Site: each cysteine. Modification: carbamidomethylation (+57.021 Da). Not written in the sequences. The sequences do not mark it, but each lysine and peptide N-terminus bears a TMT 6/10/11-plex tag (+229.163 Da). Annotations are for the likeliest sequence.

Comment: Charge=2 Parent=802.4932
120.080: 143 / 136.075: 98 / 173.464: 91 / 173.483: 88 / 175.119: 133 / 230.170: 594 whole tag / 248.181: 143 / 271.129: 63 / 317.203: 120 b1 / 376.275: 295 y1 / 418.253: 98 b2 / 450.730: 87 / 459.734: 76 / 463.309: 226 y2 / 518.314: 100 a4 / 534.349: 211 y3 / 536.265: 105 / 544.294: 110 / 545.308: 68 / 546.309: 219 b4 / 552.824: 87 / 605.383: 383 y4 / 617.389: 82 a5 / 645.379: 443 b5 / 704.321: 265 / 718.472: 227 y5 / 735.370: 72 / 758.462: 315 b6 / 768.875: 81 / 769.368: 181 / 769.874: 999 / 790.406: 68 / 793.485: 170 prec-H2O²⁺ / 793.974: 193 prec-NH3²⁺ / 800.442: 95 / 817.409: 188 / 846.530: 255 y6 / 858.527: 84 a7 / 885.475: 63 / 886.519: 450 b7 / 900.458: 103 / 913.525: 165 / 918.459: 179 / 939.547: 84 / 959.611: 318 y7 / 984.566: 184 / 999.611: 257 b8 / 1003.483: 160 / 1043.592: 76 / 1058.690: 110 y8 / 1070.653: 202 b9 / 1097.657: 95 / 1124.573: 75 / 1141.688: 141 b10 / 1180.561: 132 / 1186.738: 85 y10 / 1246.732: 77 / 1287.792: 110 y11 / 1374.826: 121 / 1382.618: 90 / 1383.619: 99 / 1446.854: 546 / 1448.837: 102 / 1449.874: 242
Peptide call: STGAVLQIAASK
Assignment confidence: secure, 99%
Intensity explained: 49%
Cleavage: one end was not made by the enzyme

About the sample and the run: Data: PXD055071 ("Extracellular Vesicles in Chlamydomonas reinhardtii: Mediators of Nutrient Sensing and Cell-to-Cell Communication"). The biological material was derived from Chlamydomonas reinhardtii. Recorded for this sample: material: extracellular vesicles from culture medium. The digesting enzyme was trypsin. Tandem mass spectra were obtained on Orbitrap Fusion by means of HCD fragmentation.